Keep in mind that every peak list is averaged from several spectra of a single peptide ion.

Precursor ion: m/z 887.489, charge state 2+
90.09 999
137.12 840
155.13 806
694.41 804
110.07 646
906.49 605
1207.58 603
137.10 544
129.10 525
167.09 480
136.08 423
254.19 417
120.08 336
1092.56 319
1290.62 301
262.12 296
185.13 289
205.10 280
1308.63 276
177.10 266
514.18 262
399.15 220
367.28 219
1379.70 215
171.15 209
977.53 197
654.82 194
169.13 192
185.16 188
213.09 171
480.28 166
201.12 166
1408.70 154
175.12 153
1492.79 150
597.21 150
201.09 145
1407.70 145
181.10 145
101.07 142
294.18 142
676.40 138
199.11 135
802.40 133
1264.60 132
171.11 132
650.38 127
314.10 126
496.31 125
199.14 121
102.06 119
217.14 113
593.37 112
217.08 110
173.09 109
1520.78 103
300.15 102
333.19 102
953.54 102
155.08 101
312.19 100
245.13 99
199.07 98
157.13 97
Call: VVDR(+10)LTPDADDTVLVK(+8) (99%)
Modified residues: a heavy SILAC label on R4 and a heavy SILAC label on K16
Elemental formula: C64[13C]12H130N14[15N]6O27
Theoretical neutral mass: 1772.9639 Da
Explained intensity: 48%
Protein: Enterobactin synthase component B (entB, P0ADI4)
Taxon: Escherichia coli
Stretches of unproven order: D3-R4, P7-D8
What each peak is:
90.09 999 [?]
137.12 840 [y1-H2O]
155.13 806 [y1]
694.41 804 [b6]
110.07 646 [?]
906.49 605 [b8]
1207.58 603 [b11]
137.10 544 [?]
129.10 525 [?]
167.09 480 [?]
136.08 423 [?]
254.19 417 [y2]
120.08 336 [?]
1092.56 319 [b10]
1290.62 301 [b12-H2O]
262.12 296 [?]
185.13 289 [?]
205.10 280 [?]
1308.63 276 [b12]
177.10 266 [?]
514.18 262 [int PDADD]
399.15 220 [int PDAD]
367.28 219 [y3]
1379.70 215 [a13]
171.15 209 [a2]
977.53 197 [b9]
654.82 194 [b12++]
169.13 192 [?]
185.16 188 [?]
213.09 171 [?]
480.28 166 [b4]
201.12 166 [?]
1408.70 154 [b13 isotope]
175.12 153 [?]
1492.79 150 [a14]
597.21 150 [?]
201.09 145 [?]
1407.70 145 [b13]
181.10 145 [?]
101.07 142 [?]
294.18 142 [int LTP-H2O]
676.40 138 [b6-H2O]
199.11 135 [?]
802.40 133 [?]
1264.60 132 [?]
171.11 132 [?]
650.38 127 [?]
314.10 126 [?]
496.31 125 [?]
199.14 121 [b2]
102.06 119 [?]
217.14 113 [?]
593.37 112 [b5]
217.08 110 [?]
173.09 109 [?]
1520.78 103 [b14]
300.15 102 [?]
333.19 102 [?]
953.54 102 [?]
155.08 101 [?]
312.19 100 [int LTP]
245.13 99 [?]
199.07 98 [?]
157.13 97 [?]

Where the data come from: Sample source (organism): Escherichia coli. The fragmentation method was HCD.